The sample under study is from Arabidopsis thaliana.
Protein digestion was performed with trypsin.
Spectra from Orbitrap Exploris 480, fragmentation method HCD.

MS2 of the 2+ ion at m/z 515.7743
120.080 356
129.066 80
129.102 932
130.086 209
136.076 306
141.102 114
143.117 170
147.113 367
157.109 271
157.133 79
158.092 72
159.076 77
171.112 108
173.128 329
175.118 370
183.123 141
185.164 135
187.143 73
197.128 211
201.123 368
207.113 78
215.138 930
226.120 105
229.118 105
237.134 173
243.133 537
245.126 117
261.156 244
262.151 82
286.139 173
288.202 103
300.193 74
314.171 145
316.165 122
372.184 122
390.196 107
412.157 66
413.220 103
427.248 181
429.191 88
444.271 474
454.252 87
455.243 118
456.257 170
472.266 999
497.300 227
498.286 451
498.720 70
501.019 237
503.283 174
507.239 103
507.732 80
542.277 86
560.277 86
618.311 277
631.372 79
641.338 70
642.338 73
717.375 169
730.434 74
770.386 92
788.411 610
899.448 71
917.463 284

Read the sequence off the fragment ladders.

Precursor m/z 515.7743 at 2+ works out to 1029.534 Da neutral mass.

y series, read from the C-terminus, beginning at water plus a proton (19.018):
y1 147.113: +128.095 = K
y2 261.156: +114.043 = N
y3 390.196: +129.040 = E
y4 503.283: +113.087 = L/I
y5 618.311: +115.028 = D
y6 717.375: +99.064 = V
y7 788.411: +71.036 = A
y8 917.463: +129.052 = E
MH+ minus the last y ion: 113.08 = L/I

b ladder, read from the N-terminal end, beginning with a proton (1.007):
b2 243.133: +242.126 = possibly E + L/I, or K + N
b3 314.171: +71.038 = A
b 641.338: +327.167 = a gap (residues unknown)
b 770.386: +129.048 = E
Taking water and the last b ion from MH+ leaves 242.14 = possibly E + L/I, or K + N

It matches IEAVDLENK, which is 1029.534 Da by calculation. The steps do not tell L from I, so the letters chosen there are not shown by the ladders.

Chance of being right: 99%
Annotated peaks: y1-18 at 129.102 | y1-17 at 130.086 | y1 at 147.113 | a2 at 215.138 | b2 at 243.133 | y2 at 261.156 | AVD internal at 286.139 | b3 at 314.171 | y3-18 at 372.184 | y3 at 390.196 | y4 at 503.283 | y5 at 618.311 | b6 at 641.338 | y6 at 717.375 | b7 at 770.386 | y7 at 788.411 | y8-18 at 899.448 | y8 at 917.463